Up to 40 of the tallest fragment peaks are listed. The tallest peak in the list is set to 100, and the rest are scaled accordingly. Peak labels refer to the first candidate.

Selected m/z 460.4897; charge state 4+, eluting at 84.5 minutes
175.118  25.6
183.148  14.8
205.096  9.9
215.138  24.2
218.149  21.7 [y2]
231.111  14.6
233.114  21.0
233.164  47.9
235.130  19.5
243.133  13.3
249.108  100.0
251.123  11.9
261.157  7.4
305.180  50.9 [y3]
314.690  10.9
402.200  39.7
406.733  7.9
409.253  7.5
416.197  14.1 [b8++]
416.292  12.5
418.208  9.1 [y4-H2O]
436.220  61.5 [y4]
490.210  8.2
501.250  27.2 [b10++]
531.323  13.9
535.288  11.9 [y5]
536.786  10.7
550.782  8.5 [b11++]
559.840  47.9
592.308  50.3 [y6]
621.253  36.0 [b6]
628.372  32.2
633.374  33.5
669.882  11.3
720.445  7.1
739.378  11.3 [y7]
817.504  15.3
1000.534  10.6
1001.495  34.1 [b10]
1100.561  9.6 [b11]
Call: MGGTHHPLLGVFGVMSAK
Confidence: confident
Elemental formula: C82H131N23O21S2; Precursor neutral mass: 1837.930 Da

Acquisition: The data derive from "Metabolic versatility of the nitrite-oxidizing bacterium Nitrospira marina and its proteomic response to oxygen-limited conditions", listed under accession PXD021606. Sample species: Nitrospira marina Nb-295. Experimental condition: strain: Nb-295; material: cells. The enzyme used for digestion was trypsin. Acquisition instrument: Q Exactive.